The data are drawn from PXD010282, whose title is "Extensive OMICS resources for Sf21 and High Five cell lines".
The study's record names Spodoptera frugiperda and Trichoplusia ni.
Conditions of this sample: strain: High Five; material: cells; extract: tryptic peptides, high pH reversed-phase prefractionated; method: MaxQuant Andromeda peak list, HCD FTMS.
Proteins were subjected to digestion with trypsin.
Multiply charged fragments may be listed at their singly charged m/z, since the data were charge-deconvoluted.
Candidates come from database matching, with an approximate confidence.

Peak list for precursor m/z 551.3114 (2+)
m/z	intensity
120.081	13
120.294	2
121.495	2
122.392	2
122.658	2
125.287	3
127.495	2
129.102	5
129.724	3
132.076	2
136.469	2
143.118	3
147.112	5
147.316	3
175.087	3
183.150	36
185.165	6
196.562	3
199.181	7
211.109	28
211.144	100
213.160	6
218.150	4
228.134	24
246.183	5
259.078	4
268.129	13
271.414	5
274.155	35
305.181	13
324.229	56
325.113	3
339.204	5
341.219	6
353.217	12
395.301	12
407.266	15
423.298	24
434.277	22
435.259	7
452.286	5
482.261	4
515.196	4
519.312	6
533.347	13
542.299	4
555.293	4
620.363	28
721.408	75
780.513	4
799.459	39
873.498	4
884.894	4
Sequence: LN(-nh3)GLTTTLSAK
Chance of being right: 65%
Lower-ranked matches: something else (confidence 35%)
Observed mass: 1100.608 Da
Ion assignments:
721.408: y7
620.363: y6
211.109: b2
268.129: b3
305.181: y3
519.312: y5
147.112: y1
129.102: y1-18
218.150: y2
873.498: y9-18
542.299: prec-18^2+
482.261: b5